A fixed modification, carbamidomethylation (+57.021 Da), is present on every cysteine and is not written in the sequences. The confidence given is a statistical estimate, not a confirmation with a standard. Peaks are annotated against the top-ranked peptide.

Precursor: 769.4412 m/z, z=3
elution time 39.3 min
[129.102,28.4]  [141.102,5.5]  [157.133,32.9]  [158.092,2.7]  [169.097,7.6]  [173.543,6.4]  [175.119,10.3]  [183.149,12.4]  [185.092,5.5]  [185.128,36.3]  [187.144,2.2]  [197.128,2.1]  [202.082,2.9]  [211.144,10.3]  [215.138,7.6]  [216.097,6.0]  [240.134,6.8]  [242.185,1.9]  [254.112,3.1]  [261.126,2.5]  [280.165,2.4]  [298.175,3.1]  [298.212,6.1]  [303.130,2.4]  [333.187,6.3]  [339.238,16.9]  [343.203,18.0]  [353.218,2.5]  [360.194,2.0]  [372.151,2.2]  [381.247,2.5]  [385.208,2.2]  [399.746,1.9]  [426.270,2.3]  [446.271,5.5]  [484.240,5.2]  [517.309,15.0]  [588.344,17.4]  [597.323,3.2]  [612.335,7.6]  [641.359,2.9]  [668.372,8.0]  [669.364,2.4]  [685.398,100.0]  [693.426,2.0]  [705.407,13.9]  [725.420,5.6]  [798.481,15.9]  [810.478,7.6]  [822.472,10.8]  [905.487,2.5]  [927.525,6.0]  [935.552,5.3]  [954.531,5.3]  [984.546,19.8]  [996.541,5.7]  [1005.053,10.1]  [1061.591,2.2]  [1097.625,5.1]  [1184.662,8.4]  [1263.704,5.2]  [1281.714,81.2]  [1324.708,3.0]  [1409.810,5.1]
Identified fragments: 175.119 -> y1, 333.187 -> y3, 446.271 -> y4, 517.309 -> y5, 588.344 -> y6, 685.398 -> y7, 343.203 -> y7^2, 798.481 -> y8, 399.746 -> y8^2, 927.525 -> y9, 984.546 -> y10, 1097.625 -> y11, 1184.662 -> y12, 1281.714 -> y13, 641.359 -> y13^2, 1409.810 -> y14, 705.407 -> y14^2, 810.478 -> y16^2, 954.531 -> y19^2, 1005.053 -> y20^2, 1061.591 -> y21^2, 185.128 -> b2, 298.212 -> b3, 158.092 -> y1-NH3, 668.372 -> y7-NH3, 1263.704 -> y13-H2O, 996.541 -> y20-NH3^2, 381.247 -> b4-H2O, 157.133 -> a2, 141.102 -> int(PA-CO), 169.097 -> int(PA), 183.149 -> int(PI-CO), 185.092 -> int(SP), 187.144 -> int(IT-CO), 197.128 -> int(IT-H2O), 202.082 -> int(NS), 211.144 -> int(PI), 215.138 -> int(IT), 216.097 -> int(TN), 240.134 -> int(PAA), 242.185 -> int(IK), 280.165 -> int(SPI-H2O), 298.175 -> int(SPI), 303.130 -> int(TNS), 339.238 -> int(PIK), 353.218 -> int(LPAA), 385.208 -> int(SSPI), 426.270 -> int(SPIK), 484.240 -> int(PSLGE), 597.323 -> int(PSLGEL)
Rank 1: AIITNSSPIKPSLGELPAALSAR - 99%
Formula: C102H176N28O32 | Theoretical neutral mass: 2305.3005 Da | Share of listed intensity explained: 87% | Precursor neutral mass: 2305.302 Da

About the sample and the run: Peptides were produced with trypsin as the protease. Measured on Orbitrap Fusion.